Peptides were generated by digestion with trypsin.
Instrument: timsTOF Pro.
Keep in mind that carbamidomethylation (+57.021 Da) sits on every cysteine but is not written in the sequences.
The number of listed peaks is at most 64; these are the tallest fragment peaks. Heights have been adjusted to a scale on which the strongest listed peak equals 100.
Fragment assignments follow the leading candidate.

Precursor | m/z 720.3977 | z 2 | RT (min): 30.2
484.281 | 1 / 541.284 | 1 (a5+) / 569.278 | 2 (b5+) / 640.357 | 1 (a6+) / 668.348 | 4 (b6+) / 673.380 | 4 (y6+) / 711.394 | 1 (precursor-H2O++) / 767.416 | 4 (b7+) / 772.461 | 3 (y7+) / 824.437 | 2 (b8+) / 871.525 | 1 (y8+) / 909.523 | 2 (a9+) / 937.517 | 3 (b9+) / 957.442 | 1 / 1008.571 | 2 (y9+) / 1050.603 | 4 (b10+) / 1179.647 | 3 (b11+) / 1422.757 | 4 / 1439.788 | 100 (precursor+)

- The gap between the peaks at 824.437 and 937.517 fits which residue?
  For a gap of 113.080, the match is leucine or isoleucine (L/I), with residue mass 113.084.

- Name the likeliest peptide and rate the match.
  FGLNHVVGLIENK, probability 99%

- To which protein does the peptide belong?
  60S ribosomal protein L8 (PDIGIT_LOCUS3758, A0A9W4U784), residues 143 to 155.